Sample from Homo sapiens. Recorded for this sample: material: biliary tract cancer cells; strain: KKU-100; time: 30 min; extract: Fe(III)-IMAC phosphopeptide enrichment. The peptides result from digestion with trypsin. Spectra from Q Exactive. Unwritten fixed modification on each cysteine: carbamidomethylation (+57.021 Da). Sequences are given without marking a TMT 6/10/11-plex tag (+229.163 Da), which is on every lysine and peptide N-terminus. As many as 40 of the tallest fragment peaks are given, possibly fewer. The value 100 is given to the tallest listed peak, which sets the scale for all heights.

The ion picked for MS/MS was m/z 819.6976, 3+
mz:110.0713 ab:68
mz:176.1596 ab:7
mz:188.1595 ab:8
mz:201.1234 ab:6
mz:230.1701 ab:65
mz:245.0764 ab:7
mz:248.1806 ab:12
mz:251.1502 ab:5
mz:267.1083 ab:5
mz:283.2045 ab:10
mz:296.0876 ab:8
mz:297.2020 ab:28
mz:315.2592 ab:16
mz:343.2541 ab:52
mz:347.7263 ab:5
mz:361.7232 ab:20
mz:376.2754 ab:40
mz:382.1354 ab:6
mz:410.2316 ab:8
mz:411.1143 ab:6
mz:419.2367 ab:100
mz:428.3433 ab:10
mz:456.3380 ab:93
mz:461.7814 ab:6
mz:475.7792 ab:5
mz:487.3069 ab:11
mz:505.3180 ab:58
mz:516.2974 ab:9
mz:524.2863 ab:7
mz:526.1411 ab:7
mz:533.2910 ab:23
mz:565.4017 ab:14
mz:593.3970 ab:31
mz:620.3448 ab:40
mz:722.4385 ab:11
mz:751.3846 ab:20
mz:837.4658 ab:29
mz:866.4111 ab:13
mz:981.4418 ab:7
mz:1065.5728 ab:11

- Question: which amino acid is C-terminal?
  The residue is lysine (K).

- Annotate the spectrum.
  419.2367 is b5++; 456.3380 is b2; 110.0713 is H immonium; 230.1701 is tag ion; 505.3180 is y2; 343.2541 is b1; 620.3448 is y3; 376.2754 is y1; 593.3970 is b3; 837.4658 is b5; 297.2020 is b3++; 533.2910 is b7++; 361.7232 is b4++; 751.3846 is y4; 315.2592 is a1; 565.4017 is a3; 866.4111 is y5; 1065.5728 is b7; 487.3069 is y2-H2O; 722.4385 is b4; 428.3433 is a2; 410.2316 is b5-H2O++; 981.4418 is y6; 524.2863 is b7-H2O++; 245.0764 is internal ED; 382.1354 is internal HED; 475.7792 is b6++; 267.1083 is internal HE; 251.1502 is internal LH

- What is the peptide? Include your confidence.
  LLHEDLDES[Phospho]DDDMDEK, probability 0.99

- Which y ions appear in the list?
  y1, y2, y3, y4, y5 and y6.